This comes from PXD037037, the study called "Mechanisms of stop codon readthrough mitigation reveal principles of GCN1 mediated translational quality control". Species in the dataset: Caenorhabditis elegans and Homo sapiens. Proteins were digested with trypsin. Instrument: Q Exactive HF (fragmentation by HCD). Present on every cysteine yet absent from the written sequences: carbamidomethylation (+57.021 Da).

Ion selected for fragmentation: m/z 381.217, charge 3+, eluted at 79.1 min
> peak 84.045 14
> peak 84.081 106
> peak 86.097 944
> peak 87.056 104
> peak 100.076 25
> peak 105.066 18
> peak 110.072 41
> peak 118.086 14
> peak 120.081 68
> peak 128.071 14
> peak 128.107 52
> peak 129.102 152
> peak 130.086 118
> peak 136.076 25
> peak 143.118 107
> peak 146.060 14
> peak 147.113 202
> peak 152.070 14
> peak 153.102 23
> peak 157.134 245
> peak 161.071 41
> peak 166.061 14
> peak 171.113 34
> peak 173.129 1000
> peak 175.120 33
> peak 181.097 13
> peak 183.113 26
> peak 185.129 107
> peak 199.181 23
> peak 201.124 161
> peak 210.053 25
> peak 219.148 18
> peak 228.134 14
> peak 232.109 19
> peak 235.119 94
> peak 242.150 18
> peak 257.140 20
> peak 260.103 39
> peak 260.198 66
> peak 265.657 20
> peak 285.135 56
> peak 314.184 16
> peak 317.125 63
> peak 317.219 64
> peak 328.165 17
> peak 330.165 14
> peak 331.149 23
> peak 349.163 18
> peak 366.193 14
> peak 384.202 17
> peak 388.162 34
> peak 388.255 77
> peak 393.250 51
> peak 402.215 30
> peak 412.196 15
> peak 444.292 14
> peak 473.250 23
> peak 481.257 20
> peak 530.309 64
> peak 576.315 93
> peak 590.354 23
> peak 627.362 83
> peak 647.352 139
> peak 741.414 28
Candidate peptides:
1) SISLNPHFVK | almost certain
Mods: none | Elemental formula: C53H84N14O14 | Bonds covered: 5 of 9 | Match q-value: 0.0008 | Specificity: one end was not made by the enzyme
Labelled peaks:
m/z 84.081: immonium K-NH3
m/z 86.097: immonium L/I
m/z 87.056: immonium N
m/z 110.072: immonium H
m/z 120.081: immonium F
m/z 129.102: y1-H2O
m/z 130.086: y1-NH3
m/z 147.113: y1
m/z 173.129: a2
m/z 183.113: b2-H2O
m/z 201.124: b2
m/z 228.134: int LN
m/z 235.119: int PH
m/z 257.140: int HF-CO
m/z 265.657: y4(2+)
m/z 285.135: int HF
m/z 314.184: y5(2+)
m/z 349.163: int NPH
m/z 366.193: b7-H2O(2+)
m/z 384.202: int HFV
m/z 393.250: y3
m/z 481.257: int PHFV
m/z 530.309: y4
m/z 627.362: y5